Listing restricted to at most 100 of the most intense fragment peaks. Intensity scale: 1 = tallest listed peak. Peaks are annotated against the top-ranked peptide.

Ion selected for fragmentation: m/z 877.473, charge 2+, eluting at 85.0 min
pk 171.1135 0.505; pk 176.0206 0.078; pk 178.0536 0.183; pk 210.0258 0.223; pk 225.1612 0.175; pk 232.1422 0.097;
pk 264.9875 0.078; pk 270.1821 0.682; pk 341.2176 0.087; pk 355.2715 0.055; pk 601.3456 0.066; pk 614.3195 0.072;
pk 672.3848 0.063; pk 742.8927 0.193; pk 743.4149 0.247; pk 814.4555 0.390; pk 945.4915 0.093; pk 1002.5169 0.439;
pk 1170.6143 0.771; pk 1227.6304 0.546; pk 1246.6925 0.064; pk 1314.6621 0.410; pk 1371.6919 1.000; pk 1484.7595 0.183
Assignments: 232.14 -> y2+, 601.35 -> y5+, 672.38 -> y6+, 743.41 -> y7+, 814.46 -> y8+, 945.49 -> y9+, 1002.52 -> y10+, 1170.61 -> y12+, 1227.63 -> y13+, 614.32 -> y13++, 1314.66 -> y14+, 1371.69 -> y15+, 1484.76 -> y16+, 742.89 -> y16++, 171.11 -> b2+, 270.18 -> b3+, 341.22 -> int AVIG
Interpretation: VAVIGSGPAGMAAAQQLGR [0.99]
Chemical formula: C74H128N24O23S; Matched intensity: 87%; Backbone bonds with an ion: 13 of 18; Residues whose order the peaks leave open: V1-A2, P8-A9, Q15-L17, G18-R19

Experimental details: Cleaved with trypsin. Spectra were acquired on Q Exactive.